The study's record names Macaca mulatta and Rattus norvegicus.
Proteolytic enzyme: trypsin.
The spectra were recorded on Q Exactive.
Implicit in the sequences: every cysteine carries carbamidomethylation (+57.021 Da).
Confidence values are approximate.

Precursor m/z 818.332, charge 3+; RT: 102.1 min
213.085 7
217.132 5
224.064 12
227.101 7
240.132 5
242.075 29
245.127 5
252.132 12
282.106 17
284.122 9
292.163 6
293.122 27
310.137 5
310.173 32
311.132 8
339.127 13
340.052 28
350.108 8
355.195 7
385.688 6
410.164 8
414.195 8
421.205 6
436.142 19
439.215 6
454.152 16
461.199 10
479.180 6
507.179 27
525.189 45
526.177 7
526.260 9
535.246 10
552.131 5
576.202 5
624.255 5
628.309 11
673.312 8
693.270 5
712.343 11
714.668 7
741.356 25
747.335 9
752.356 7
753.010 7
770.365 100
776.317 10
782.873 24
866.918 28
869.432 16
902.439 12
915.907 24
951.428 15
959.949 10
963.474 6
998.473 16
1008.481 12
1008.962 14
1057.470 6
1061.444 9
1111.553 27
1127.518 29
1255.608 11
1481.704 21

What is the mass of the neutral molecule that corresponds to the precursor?
Computed: 2451.974 Da. Method: (m/z − 1.00728) × 3.

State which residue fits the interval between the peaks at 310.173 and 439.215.
The peaks are 129.042 apart, matching glutamate (E) with residue mass 129.043.

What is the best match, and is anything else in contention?
1. DGS(ph)PDAPAT(ph)PEKEEVPFSEYK, 99%

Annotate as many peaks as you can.
213.085 (internal PD) | 217.132 (internal PF-CO) | 227.101 (internal PE) | 240.132 (internal APA) | 242.075 (b3-H3PO4) | 245.127 (internal PF) | 284.122 (internal PDA) | 292.163 (y2-H2O) | 310.173 (y2) | 339.127 (b4-H3PO4) | 340.052 (b3) | 350.108 (internal PAT(ph)) | 355.195 (internal PEK) | 385.688 (y6^2) | 421.205 (y3-H2O) | 439.215 (y3) | 454.152 (b5-H3PO4) | 461.199 (internal PFSE) | 525.189 (b6-H3PO4) | 552.131 (b5) | 576.202 (internal PAT(ph)PE) | 628.309 (y10^2) | 673.312 (y5) | 693.270 (b8-H3PO4) | 712.343 (internal PEKEEV) | 741.356 (y12^2) | 752.356 (y6-H2O) | 770.365 (y6) | 782.873 (y13-H3PO4^2) | 866.918 (y15-H3PO4^2) | 869.432 (y7) | 902.439 (y16-H3PO4^2) | 915.907 (y15^2) | 951.428 (y16^2) | 959.949 (y17-H3PO4^2) | 998.473 (y8) | 1008.481 (y18-H3PO4^2) | 1057.470 (y18^2) | 1127.518 (y9) | 1255.608 (y10) | 1481.704 (y12)

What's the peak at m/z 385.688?
The ion observed at m/z 385.688 is y6^2. It represents the last 6 residues (PFSEYK), charge 2+.

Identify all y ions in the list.
y2, y3, y5, y6, y7, y8, y9, y10, y12, y15, y16 and y18.